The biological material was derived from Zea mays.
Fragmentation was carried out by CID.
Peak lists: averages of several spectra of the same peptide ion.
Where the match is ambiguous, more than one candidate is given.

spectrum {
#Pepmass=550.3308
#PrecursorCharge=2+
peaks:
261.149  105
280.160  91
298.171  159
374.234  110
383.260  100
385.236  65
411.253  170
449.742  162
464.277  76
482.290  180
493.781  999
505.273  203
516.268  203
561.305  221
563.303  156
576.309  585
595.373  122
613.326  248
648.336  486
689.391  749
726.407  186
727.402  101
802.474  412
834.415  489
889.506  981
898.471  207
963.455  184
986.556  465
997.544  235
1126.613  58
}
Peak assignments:
- 261.149: y2
- 374.234: y3
- 505.273: y4
- 576.309: y5
- 689.391: y6
- 802.474: y7
- 889.506: y8
- 986.556: y9
- 493.781: y9++
- 298.171: b3
- 411.253: b4
- 595.373: b6
- 726.407: b7
- 280.160: b3-H2O
- 383.260: a4
- 385.236: internal SIIA
- 482.290: internal PSIIA
- 613.326: internal PSIIAM
- 727.402: b7 isotope
Likeliest peptide: IPSIIAMINK, probability 0.99
PTMs: none
Molecular formula: C50H90N12O13S
Monoisotopic mass: 1098.6471 Da
Intensity explained: 71%
Bonds covered: 8 of 9